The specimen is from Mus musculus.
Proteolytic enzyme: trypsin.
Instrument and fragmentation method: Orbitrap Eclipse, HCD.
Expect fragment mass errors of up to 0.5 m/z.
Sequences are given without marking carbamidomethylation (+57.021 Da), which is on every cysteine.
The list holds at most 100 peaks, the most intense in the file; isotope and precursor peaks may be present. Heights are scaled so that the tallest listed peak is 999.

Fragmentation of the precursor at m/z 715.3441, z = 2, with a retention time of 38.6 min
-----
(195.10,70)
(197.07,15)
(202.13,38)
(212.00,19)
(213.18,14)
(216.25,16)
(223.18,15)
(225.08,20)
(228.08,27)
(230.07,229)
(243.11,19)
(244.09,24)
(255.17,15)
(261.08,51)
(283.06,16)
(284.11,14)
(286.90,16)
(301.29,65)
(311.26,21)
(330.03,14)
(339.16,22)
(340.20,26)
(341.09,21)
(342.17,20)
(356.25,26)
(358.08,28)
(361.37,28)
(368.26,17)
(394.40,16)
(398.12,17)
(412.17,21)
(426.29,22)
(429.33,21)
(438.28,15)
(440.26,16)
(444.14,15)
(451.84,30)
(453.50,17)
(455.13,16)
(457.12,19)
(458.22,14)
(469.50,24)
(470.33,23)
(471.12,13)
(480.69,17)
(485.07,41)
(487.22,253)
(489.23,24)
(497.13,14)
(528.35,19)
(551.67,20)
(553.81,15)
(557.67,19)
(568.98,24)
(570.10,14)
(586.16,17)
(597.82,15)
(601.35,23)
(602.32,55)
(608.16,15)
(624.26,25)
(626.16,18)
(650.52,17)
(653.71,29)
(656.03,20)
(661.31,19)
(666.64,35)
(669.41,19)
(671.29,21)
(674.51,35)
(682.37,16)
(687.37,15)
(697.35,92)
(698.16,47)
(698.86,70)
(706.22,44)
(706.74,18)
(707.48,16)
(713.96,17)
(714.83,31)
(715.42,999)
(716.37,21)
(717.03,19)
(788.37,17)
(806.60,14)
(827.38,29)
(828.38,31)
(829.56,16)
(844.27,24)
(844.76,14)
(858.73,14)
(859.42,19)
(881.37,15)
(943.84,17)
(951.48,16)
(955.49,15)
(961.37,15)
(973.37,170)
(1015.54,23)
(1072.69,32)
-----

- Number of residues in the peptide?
  The peptide has 13 residues.

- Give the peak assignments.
  487.22 → y4
230.07 → b2
973.37 → y8
697.35 → b7-H2O
301.29 → b3
602.32 → y5
261.08 → y2
698.16 → b7-H2O isotope
706.22 → parent-H2O^2
202.13 → a2
1072.69 → y9
828.38 → b8
827.38 → y7-NH3
358.08 → b4
340.20 → b4-H2O
244.09 → y2-NH3
844.27 → y7
429.33 → a5
457.12 → b5
243.11 → y2-H2O
212.00 → b2-H2O
586.16 → b6
283.06 → b3-H2O
440.26 → b5-NH3
829.56 → b8 isotope
955.49 → y8-H2O

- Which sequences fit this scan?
  TQAGVEELDPENK, confident

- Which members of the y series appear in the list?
  y2, y4, y5, y7, y8 and y9.